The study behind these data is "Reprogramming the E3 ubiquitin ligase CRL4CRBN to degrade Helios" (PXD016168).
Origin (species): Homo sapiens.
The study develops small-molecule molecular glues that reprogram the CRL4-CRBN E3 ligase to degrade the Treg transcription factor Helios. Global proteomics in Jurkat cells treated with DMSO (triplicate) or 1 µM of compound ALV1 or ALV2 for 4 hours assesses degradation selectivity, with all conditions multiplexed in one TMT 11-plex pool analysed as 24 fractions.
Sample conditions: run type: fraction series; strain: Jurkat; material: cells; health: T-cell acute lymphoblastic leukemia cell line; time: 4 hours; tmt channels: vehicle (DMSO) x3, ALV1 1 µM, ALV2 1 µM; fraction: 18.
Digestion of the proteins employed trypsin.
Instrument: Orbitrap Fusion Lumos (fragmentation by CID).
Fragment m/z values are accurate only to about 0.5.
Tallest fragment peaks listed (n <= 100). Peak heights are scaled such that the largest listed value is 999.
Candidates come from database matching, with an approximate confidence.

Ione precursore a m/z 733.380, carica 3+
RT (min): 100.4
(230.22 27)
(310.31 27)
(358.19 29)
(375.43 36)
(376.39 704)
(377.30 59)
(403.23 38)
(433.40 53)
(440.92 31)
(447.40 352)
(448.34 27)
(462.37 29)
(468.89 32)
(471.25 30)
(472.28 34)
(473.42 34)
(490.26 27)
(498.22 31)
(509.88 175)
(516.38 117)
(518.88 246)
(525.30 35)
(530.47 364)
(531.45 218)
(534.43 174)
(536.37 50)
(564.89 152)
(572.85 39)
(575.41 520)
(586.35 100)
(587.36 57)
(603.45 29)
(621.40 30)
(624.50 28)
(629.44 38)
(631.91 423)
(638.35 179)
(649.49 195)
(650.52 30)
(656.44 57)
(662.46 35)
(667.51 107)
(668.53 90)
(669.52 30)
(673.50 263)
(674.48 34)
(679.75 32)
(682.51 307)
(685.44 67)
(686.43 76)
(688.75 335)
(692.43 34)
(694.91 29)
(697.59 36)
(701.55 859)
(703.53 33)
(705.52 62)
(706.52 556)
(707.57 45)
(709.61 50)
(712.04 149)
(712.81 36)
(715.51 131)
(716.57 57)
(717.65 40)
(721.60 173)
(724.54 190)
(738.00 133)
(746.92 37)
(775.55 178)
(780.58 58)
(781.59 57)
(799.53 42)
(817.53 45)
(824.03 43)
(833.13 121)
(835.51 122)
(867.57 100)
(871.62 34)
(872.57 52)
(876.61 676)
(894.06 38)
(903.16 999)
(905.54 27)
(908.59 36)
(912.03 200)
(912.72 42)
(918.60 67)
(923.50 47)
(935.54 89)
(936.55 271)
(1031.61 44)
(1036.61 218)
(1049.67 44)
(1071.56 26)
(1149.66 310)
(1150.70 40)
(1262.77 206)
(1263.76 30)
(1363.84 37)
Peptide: [TMT6plex]-N[Deamidated]STEC[Carbamidomethyl]TLILTEGDSAK[TMT6plex]
Estimated confidence: fairly confident, 95%
Alternatives: -
PTMs: a TMT 6/10/11-plex tag on the N-terminus, deamidation on N1, carbamidomethylation on C5 and a TMT 6/10/11-plex tag on K16 | Explained intensity: 63% | Bond coverage: 12 of 15 | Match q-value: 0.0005 | Species: Homo sapiens
Fragment annotation:
376.39	y1
447.40	y2
534.43	y3
649.49	y4
706.52	y5
835.51	y6
936.55	y7
468.89	y7²⁺
1049.67	y8
638.35	y10²⁺
688.75	y11²⁺
662.46	b4
923.50	b6
1036.61	b7
518.88	b7²⁺
1149.66	b8
575.41	b8²⁺
1262.77	b9
631.91	b9²⁺
1363.84	b10
682.51	b10²⁺
775.55	b12²⁺
833.13	b13²⁺
876.61	b14²⁺
912.03	b15²⁺
817.53	y6-H2O
1031.61	y8-H2O
905.54	b6-H2O
673.50	b10-H2O²⁺
738.00	b11-H2O²⁺
867.57	b14-H2O²⁺
903.16	b15-H2O²⁺
377.30	y1+i
448.34	y2+i
650.52	y4+i
707.57	y5+i
1150.70	b8+i
1263.76	b9+i